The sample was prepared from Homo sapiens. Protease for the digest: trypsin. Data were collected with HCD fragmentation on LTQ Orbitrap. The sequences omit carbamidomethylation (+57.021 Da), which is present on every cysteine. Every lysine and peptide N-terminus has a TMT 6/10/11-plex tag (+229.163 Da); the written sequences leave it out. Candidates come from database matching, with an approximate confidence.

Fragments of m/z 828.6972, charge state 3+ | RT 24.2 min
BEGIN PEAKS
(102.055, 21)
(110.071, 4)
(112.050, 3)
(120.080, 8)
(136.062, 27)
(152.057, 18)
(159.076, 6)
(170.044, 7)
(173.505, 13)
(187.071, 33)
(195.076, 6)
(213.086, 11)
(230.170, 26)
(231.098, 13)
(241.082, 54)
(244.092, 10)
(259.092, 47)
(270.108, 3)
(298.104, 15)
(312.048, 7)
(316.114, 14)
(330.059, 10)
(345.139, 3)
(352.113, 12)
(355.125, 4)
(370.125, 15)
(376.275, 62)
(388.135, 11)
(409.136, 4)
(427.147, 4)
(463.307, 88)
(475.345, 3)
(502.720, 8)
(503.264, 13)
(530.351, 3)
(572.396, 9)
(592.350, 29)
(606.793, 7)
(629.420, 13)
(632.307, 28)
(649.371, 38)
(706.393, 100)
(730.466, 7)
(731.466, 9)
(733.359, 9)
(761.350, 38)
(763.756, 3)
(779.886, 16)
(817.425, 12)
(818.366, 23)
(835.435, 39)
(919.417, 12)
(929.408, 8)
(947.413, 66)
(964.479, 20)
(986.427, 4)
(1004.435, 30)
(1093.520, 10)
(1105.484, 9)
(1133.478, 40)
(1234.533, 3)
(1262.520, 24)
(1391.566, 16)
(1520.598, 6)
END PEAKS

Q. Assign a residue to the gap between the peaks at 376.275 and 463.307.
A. Between the peaks lies a gap of 87.032, matching serine (S), for which the residue mass is 87.032.

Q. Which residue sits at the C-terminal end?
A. Lysine, K.

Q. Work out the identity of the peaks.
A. 102.055 = Imm-E, 159.076 = int EG-CO, 187.071 = int EG, 230.170 = tag ion, 231.098 = int EE-CO, 241.082 = int EE-H2O, 244.092 = int GEG, 259.092 = int EE, 298.104 = int EEG-H2O, 316.114 = int EEG, 370.125 = int EEE-H2O, 376.275 = y1+, 388.135 = int EEE, 463.307 = y2+, 503.264 = b3+, 592.350 = y3+, 632.307 = b4+, 649.371 = y4+, 706.393 = y5+, 733.359 = a5+, 761.350 = b5+, 817.425 = y6-H2O+, 818.366 = b6+, 835.435 = y6+, 919.417 = a7+, 929.408 = b7-H2O+, 947.413 = b7+, 964.479 = y7+, 986.427 = b8-H2O+, 1004.435 = b8+, 1093.520 = y8+, 1105.484 = a9+, 1133.478 = b9+, 1234.533 = a10+, 1262.520 = b10+, 1391.566 = b11+, 1520.598 = b12+

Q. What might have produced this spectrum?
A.
- GSEEEGEGEEEEEEGGESK: 0.99

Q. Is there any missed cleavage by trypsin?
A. Zero missed sites.

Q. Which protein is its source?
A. ATP-binding cassette sub-family F member 1 (ABCF1, Q8NE71), residues 227 to 245.